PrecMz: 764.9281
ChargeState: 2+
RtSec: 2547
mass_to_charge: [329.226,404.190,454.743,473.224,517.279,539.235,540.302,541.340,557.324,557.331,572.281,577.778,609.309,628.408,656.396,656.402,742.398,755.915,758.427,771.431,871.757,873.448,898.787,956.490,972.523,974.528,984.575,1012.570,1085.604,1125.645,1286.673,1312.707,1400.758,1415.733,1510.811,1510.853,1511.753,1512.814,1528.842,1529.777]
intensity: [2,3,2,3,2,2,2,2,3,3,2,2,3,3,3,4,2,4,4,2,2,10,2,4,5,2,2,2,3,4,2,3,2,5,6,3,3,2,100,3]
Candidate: KSDLLVDQIIC[+57.0215]PK
Est. probability: 0.99
Calculated monoisotopic mass: 1527.8331 Da
Explained intensity: 71%
Cleavages seen: 7 of 12
Protein match: Gliding motility protein (D1632_17910, A0A3M7L619)
Protein's organism: Chryseobacterium nematophagum
Observed mass: 1527.842 Da
Order not shown by the fragments: S2-L4, Q8-I9, C11-K13
Identified fragments: 1528.842 precursor, 873.448 y7, 972.523 y8, 1125.645 b10, 758.427 y6, 755.915 precursor-H2O^2, 404.190 y3, 628.408 a6, 1085.604 y9, 656.396 b6, 557.331 b5, 1012.570 b9, 540.302 b5-NH3, 1400.758 y12, 771.431 b7, 517.279 y4, 984.575 a9

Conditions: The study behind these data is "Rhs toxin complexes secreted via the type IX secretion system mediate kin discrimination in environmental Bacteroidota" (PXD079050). This one is from Chryseobacterium nematophagum. Recorded for this sample: material: culture supernatant (secreted proteins); genotype: wild type; time: overnight culture; extract: TCA precipitation. The proteins had been digested by trypsin. Source instrument: timsTOF HT.